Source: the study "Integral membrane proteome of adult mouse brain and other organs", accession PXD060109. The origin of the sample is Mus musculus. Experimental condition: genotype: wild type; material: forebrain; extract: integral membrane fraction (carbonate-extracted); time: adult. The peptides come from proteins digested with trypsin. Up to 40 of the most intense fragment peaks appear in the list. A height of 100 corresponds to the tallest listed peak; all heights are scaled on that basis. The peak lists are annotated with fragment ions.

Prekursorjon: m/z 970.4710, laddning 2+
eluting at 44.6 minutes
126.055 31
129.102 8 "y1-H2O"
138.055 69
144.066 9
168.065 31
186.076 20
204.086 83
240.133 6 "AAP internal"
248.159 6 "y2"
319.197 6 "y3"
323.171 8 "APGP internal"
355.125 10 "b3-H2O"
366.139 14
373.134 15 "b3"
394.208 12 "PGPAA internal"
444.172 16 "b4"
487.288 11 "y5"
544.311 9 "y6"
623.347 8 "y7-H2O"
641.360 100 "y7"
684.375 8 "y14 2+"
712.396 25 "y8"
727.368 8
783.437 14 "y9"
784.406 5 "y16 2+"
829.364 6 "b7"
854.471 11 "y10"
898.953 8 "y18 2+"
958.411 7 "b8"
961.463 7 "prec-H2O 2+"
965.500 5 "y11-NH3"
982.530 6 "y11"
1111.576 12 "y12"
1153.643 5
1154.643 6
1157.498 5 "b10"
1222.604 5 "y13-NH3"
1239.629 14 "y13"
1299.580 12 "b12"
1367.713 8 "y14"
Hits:
  (fo)-DTQAEKQEQAAAPGPAATK [85%]
PTMs: formylation on the N-terminus
Elemental formula: C80H130N24O32
Monoisotopic mass: 1938.9283 Da
Share of listed intensity explained: 58%
Bonds covered: 15 of 18
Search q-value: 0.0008
Protein match: Cell cycle exit and neuronal differentiation protein 1 (Cend1, Q9JKC6)
Residues the ladder does not order: T2-Q3, P15-A16, T18-K19